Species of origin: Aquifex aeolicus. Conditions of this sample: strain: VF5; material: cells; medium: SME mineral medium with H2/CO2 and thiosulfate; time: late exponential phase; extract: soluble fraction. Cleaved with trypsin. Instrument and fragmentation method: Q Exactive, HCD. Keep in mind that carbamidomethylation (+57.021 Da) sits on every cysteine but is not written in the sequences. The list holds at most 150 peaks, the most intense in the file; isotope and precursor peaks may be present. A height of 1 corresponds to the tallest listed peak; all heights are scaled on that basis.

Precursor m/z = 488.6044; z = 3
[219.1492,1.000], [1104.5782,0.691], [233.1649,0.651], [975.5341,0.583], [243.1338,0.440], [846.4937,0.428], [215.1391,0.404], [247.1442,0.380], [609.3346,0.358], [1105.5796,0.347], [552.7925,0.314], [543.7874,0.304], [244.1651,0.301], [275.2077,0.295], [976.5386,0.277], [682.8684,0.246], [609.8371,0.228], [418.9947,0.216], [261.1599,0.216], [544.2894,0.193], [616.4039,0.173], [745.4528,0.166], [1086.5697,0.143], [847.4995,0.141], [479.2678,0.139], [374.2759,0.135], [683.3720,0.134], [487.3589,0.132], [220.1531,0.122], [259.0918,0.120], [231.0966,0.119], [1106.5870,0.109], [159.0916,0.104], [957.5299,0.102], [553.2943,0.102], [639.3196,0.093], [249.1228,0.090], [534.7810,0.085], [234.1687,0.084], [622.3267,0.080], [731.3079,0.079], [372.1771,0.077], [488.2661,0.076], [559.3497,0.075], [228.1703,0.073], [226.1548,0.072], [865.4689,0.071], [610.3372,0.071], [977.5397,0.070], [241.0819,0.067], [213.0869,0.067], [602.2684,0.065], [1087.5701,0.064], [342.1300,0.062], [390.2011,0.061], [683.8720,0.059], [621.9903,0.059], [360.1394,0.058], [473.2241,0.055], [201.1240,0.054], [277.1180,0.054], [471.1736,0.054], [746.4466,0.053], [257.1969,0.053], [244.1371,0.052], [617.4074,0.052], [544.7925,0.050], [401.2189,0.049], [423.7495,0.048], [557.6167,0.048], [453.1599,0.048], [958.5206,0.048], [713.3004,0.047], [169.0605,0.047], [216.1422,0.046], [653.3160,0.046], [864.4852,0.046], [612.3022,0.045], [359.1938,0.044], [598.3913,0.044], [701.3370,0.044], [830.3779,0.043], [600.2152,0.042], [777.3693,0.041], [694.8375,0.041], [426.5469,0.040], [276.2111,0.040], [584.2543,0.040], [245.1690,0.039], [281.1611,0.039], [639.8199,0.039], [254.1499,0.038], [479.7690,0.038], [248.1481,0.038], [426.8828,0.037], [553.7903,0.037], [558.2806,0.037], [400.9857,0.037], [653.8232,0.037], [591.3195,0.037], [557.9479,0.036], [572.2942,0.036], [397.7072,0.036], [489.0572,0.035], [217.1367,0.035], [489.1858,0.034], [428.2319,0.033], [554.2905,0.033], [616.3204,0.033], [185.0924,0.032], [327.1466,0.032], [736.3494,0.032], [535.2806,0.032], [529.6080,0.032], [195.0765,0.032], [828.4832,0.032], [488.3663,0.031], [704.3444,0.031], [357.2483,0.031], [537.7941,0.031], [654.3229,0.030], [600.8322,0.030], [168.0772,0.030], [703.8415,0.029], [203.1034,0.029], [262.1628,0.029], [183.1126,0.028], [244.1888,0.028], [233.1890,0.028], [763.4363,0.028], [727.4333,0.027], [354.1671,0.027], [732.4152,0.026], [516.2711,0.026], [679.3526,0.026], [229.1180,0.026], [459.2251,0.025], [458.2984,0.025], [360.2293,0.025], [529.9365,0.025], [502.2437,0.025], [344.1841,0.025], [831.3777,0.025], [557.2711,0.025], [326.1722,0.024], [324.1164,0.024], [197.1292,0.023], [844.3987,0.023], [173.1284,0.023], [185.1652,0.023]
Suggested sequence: VFIEETEELVKK [very high]
Chemical formula: C67H110N14O22; Calculated mass: 1462.7919 Da; Precursor mass error: -0.4 ppm; Bonds covered: 8 of 11; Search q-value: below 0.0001; Protein match: Type 2 topoisomerase subunit A (gyrA, O67108); Protein positions: 465-476
Assigned peaks: internal ET-CO at 203.10 | internal ET-H2O at 213.09 | internal IE-CO at 215.14 | internal IE-CO iso1 at 216.14 | a(2) at 219.15 | a(2) iso1 at 220.15 | internal VK at 228.17 | internal ET at 231.10 | internal FI-CO at 233.16 | internal FI-CO iso1 at 234.17 | internal EE-H2O at 241.08 | internal IE at 243.13 | internal IE iso1 at 244.14 | b(2) at 247.14 | b(2) iso1 at 248.15 | y(2)-H2O at 257.20 | internal EE at 259.09 | internal FI at 261.16 | internal FI iso1 at 262.16 | y(2) at 275.21 | y(2) iso1 at 276.21 | internal EET-H2O at 342.13 | internal IEE-H2O at 354.17 | y(3)-NH3 at 357.25 | internal EET at 360.14 | b(3) at 360.23 | internal IEE at 372.18 | y(3) at 374.28 | internal FIE at 390.20 | y(7)++ at 423.75 | internal IEET at 473.22 | y(8)-H2O++ at 479.27 | y(8)-H2O++ iso1 at 479.77 | internal EETE at 489.19 | y(9)-H2O++ at 543.79 | y(9)-H2O++ iso1 at 544.29 | y(9)-H2O++ iso2 at 544.79 | y(9)++ at 552.79 | y(9)++ iso1 at 553.29 | y(5)-H2O at 598.39 | y(10)++ at 609.33 | y(10)++ iso1 at 609.84 | y(10)++ iso2 at 610.34 | y(5) at 616.40 | y(5) iso1 at 617.41 | y(11)++ at 682.87 | y(11)++ iso1 at 683.37 | y(11)++ iso2 at 683.87 | y(6)-H2O at 727.43 | y(7)-H2O at 828.48 | y(7) at 846.49 | y(7) iso1 at 847.50 | y(8)-H2O at 957.53 | y(8) at 975.53 | y(8) iso1 at 976.54 | y(8) iso2 at 977.54 | y(9)-H2O at 1086.57 | y(9)-H2O iso1 at 1087.57 | y(9) at 1104.58 | y(9) iso1 at 1105.58 | y(9) iso2 at 1106.59